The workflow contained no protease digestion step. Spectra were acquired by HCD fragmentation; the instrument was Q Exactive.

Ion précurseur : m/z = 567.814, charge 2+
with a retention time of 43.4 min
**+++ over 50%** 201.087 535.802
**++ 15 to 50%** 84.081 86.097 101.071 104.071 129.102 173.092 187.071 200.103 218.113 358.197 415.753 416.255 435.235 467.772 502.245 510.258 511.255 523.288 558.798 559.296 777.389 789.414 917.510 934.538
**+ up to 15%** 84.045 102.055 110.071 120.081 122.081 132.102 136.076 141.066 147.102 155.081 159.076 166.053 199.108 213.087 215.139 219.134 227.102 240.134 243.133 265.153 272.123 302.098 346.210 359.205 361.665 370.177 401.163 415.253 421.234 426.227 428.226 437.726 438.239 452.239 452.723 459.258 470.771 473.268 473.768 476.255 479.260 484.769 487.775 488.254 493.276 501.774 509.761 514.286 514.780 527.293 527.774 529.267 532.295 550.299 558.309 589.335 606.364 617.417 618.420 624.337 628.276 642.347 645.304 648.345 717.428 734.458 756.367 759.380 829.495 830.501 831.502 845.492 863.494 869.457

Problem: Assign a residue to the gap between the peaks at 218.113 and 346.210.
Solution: A difference of 128.097 is observed; it matches lysine (K), residue mass 128.095.

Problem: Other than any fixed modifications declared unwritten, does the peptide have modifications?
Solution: Modifications to report: none.

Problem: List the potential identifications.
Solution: AEAEKLFKQA
Assignment confidence: 99%

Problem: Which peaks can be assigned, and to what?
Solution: 84.045 imm. E-H2O, 84.081 imm. K-NH3, 86.097 imm. L/I, 101.071 imm. Q, 102.055 imm. E, 120.081 imm. F, 173.092 a2, 200.103 y2-H2O, 201.087 b2, 218.113 y2, 272.123 b3, 346.210 y3, 401.163 b4, 459.258 b8^2+, 467.772 y8^2+, 476.255 y4-NH3, 493.276 y4, 511.255 b5-H2O, 514.286 b9-H2O^2+, 514.780 b9-NH3^2+, 523.288 b9^2+, 529.267 b5, 532.295 y9^2+, 559.296 prec-NH3^2+, 589.335 y5-NH3, 606.364 y5, 624.337 b6-H2O, 642.347 b6, 717.428 y6-NH3, 734.458 y6, 789.414 b7, 845.492 y7-H2O, 863.494 y7, 917.510 b8, 934.538 y8

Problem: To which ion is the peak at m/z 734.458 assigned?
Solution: m/z 734.458 is assigned as y6, that is, the last 6 residues (KLFKQA), charge 1+.